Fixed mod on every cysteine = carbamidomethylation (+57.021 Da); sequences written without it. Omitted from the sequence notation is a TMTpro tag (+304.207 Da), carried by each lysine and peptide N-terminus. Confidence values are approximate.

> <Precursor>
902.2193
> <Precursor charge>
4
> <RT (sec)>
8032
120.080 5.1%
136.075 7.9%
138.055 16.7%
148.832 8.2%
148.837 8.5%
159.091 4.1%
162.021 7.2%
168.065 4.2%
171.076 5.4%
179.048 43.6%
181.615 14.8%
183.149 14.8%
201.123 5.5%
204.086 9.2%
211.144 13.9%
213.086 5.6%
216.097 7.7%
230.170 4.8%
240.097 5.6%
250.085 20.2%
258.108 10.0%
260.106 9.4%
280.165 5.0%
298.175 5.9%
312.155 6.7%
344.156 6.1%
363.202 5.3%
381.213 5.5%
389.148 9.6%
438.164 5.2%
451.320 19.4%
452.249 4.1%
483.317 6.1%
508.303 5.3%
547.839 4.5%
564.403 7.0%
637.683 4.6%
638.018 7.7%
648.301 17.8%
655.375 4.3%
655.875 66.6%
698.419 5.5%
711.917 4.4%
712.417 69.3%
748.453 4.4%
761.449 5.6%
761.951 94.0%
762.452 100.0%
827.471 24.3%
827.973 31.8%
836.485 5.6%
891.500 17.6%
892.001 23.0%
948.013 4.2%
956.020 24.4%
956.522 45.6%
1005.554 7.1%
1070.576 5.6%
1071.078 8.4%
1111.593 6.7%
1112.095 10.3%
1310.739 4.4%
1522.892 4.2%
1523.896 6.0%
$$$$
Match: KVEETDIVMQEVETVSQQYLPLSTAC
Conf.: secure, 99%
Chemical formula: C144[13C]14H259N33[15N]4O53S2; Matched intensity: 78%; Bond coverage: 13 of 25; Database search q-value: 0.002; Protein match: Cytoplasmic dynein 1 heavy chain 1 (DYNC1H1, Q14204); Species: Homo sapiens; Cleavage: one end was not made by the enzyme
What each peak is: [(762.452, "b8++ iso1"), (761.951, "b8++"), (712.417, "b7++"), (655.875, "b6++"), (956.522, "b11++ iso1"), (179.048, "y1+"), (827.973, "b9++ iso1"), (956.020, "b11++"), (827.471, "b9++"), (892.001, "b10++ iso1"), (250.085, "y2+"), (648.301, "y6+"), (891.500, "b10++"), (183.149, "internal LP-CO"), (211.144, "internal LP"), (1112.095, "b14-NH3++"), (258.108, "internal QE"), (389.148, "internal MQE"), (260.106, "internal MQ"), (136.075, "immonium Y"), (216.097, "internal SQ"), (1005.554, "b12++"), (1111.593, "b14-H2O++"), (483.317, "b3++"), (344.156, "internal SQQ"), (1523.896, "b8+ iso1"), (298.175, "internal PLS"), (240.097, "internal QE-H2O"), (201.123, "internal TV"), (438.164, "y4+"), (280.165, "internal PLS-H2O"), (547.839, "b4++"), (1310.739, "b6+"), (1522.892, "b8+")]

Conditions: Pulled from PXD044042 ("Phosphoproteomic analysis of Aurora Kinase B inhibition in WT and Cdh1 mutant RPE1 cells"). The sample under study is from Homo sapiens. Recorded for this sample: strain: RPE1; material: cells; tmt mix: wild type and Cdh1 mutant, barasertib and untreated. Proteins were subjected to digestion with trypsin. Instrument = Orbitrap Eclipse; fragmentation = HCD.